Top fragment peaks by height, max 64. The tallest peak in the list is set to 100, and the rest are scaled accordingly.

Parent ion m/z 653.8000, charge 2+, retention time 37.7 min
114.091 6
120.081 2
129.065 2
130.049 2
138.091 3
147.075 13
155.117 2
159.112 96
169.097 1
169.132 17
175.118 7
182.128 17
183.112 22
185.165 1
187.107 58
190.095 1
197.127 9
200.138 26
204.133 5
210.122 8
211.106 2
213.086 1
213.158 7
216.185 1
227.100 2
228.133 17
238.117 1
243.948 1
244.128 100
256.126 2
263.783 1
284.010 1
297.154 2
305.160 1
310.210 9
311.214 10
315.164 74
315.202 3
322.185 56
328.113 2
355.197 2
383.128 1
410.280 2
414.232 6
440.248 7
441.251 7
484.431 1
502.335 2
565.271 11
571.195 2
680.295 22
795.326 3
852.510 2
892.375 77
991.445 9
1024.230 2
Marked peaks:
175.118 → y1+ +R
322.185 → y2+ +F
565.271 → y4+ +QD
680.295 → y5+ +D
795.326 → y6+ +D
892.375 → y7+ +P
991.445 → y8+ +V
187.107 → b2+ +SV
315.164 → b3+ +Q
414.232 → b4+ +V
305.160 → y2-NH3+
169.097 → b2-H2O+
297.154 → b3-H2O+
159.112 → a2+
169.132 → int VP-CO
197.127 → int VP
200.138 → int VQ-CO
213.086 → int PD
228.133 → int VQ
328.113 → int PDD
571.195 → int PDDQD
120.081 → immonium F
Possible peptides:
#1 SVQVPDDQDFR as its M+1 isotope 90%
PTMs: none; Calculated monoisotopic mass: 1304.5997 Da; Explained intensity: 67%; Backbone bonds with an ion: 8 of 10; Taxon: Homo sapiens; Stretches of unproven order: S1-V2, Q8-D9

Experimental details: The sample was obtained from Homo sapiens. The peptide ions were fragmented by HCD.